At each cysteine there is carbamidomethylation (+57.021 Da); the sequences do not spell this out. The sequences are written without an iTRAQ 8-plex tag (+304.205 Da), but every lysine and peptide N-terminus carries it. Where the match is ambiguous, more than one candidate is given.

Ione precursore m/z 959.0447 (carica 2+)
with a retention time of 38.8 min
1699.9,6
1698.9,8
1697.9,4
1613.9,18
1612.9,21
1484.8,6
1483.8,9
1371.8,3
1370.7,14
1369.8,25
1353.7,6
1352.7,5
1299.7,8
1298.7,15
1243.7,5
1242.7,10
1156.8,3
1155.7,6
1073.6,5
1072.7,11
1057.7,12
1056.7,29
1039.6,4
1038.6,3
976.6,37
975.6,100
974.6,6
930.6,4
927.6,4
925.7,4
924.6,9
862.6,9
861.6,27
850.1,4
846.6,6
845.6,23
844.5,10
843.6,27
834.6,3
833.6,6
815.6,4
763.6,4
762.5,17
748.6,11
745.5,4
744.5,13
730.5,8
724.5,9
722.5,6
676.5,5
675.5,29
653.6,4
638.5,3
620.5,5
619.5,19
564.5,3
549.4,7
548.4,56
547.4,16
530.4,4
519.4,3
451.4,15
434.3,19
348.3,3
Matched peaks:
- y1 +K, 451.4
- y2 +P, 548.4
- y3 +A, 619.5
- y4 +E, 748.6
- y5 +P, 845.6
- y7 +NP, 1056.7
- y8 +V, 1155.7
- y9 +S, 1242.7
- y11 +LQ, 1483.8
- b1 +E, 434.3
- b2 +L, 547.4
- b3 +Q, 675.5
- b4 +S, 762.5
- b5 +V, 861.6
- b6 +N, 975.6
- b7 +P, 1072.7
- b9 +PE, 1298.7
- b10 +A, 1369.8
- y4-18, 730.5
- y6-18, 924.6
- y7-18, 1038.6
- y7-17, 1039.6
- y10-17, 1353.7
- b4-18, 744.5
- b5-18, 843.6
- a2, 519.4
- a5, 833.6
- y2+i, 549.4
- y3+i, 620.5
- b3+i, 676.5
- b4+i, 763.6
- y5+i, 846.6
- b5+i, 862.6
- y6-18+i, 925.7
- b6+i, 976.6
- y7+i, 1057.7
- b7+i, 1073.6
- y8+i, 1156.8
- y9+i, 1243.7
- b9+i, 1299.7
- y11+i, 1484.8
Best match: ELQSVNPPEAPK 99%
Chemical formula: C71[13C]14H141N21[15N]2O26; Monoisotopic mass: 1916.0829 Da; Measured neutral mass: 1916.075 Da; Stretches of unproven order: none

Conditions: Species sampled: Rattus rattus. Sample details: material: INS-1E insulinoma cells; strain: INS-1E. The digest was prepared with trypsin. MS/MS on LTQ Orbitrap Velos, fragmentation by CID. Fragment m/z values are accurate only to about 0.5.